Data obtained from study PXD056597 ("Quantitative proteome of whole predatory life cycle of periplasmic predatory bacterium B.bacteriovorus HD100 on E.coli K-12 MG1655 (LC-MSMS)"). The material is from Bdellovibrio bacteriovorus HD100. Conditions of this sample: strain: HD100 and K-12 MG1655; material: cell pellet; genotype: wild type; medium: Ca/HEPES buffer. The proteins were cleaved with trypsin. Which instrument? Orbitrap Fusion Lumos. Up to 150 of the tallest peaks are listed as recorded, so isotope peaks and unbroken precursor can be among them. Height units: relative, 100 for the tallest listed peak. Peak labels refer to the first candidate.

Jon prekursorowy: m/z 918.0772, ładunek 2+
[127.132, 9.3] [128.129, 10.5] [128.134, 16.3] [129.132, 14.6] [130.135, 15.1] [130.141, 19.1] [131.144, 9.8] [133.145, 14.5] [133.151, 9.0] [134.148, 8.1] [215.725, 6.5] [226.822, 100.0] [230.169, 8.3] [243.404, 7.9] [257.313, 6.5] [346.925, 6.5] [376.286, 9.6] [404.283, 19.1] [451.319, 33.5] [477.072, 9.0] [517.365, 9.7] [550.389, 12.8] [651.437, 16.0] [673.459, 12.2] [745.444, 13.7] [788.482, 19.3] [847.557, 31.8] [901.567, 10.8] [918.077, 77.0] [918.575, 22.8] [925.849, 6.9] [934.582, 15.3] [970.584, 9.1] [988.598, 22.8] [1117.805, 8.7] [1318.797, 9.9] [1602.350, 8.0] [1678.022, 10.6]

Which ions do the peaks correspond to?
127.132 → tag reporter
128.129 → tag reporter
128.134 → tag reporter
129.132 → tag reporter
130.135 → tag reporter
130.141 → tag reporter
131.144 → tag reporter
133.145 → tag reporter
133.151 → tag reporter
134.148 → tag reporter
376.286 → a1
404.283 → b1
451.319 → y1
517.365 → b2
550.389 → y2
651.437 → y3
673.459 → b4
788.482 → b5
847.557 → y5
901.567 → b6
918.077 → p(2+)
918.575 → p(2+) M+1
934.582 → y6
970.584 → b7-18
988.598 → b7
1318.797 → y10

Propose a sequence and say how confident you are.
(tmtpro)-VLGVDLSPVTVK(tmtpro)
Certainty: 0.99
Other contenders: none close

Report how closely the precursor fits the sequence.
Using the theoretical m/z of 918.0785, one obtains an error of -1.4 ppm.

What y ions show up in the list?
y1, y2, y3, y5, y6 and y10.

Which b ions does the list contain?
b1, b2, b4, b5, b6 and b7.

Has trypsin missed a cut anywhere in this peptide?
Zero.